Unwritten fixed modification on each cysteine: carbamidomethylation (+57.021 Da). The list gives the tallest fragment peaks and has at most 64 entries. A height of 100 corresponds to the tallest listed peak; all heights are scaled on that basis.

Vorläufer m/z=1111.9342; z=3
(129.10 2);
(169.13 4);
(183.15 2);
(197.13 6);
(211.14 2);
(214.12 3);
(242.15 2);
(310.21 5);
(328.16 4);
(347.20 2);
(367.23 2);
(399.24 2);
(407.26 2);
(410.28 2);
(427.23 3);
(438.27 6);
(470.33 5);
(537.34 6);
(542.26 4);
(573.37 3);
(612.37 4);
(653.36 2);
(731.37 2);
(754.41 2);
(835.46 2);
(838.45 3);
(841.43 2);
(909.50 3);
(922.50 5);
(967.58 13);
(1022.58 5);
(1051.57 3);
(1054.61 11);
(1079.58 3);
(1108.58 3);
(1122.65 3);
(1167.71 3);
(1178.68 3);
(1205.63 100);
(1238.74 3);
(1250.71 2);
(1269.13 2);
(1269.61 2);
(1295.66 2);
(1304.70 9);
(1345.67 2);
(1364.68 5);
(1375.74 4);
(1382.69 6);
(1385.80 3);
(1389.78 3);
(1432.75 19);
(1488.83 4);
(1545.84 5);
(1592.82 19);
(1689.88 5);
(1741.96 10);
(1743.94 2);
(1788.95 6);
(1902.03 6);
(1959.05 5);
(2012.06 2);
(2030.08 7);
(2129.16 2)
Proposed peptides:
#1 VNNVDPAKLQESSPLPVLGAVPWSFDLIATR (confidence 99%)
Chemical formula: C152H241N39O45; Theoretical neutral mass: 3332.7769 Da; Share of listed intensity explained: 76%; Cleavages seen: 19 of 30; Taxon: Escherichia coli; Measured neutral mass: 3332.781 Da; Order taken from the database: V1-N2, P6-Q10, E11-S12, P14-L15, F25-D26, A29-R31
What each peak is:
ion	m/z
y(3)	347.20
y(5)	573.37
y(7)	835.46
y(8)	922.50
y(9)	1108.58
y(10)	1205.63
y(11)	1304.70
y(12)	1375.74
y(13)	1432.75
y(14)	1545.84
y(16)	1741.96
b(2)	214.12
b(3)	328.16
b(4)	427.23
b(5)	542.26
b(10)	1079.58
b(12)	1295.66
b(13)	1382.69
b(15)	1592.82
b(16)	1689.88
b(17)	1788.95
b(18)	1902.03
b(19)	1959.05
b(20)	2030.08
b(21)	2129.16
b(13)-H2O	1364.68
b(14)-H2O++	731.37
a(4)	399.24
PV-CO internal	169.13
PL-CO internal	183.15
PV internal	197.13
PL internal	211.14
LQ internal	242.15
LPV internal	310.21
PVLG internal	367.23
PLPV internal	407.26
PAKL internal	410.28
PVLGA internal	438.27
PVLGAV internal	537.34

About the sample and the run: Origin (species): Escherichia coli. Conditions of this sample: strain: chi1488 (minicell-producing); material: minicells (cell poles); extract: anti-GFP pull-down of MS2-GFP-bound RNA, on-bead tryptic digest. Digested with trypsin. Instrument | Q Exactive Plus. Fragments with a clear isotope pattern were recalculated as singly charged ions.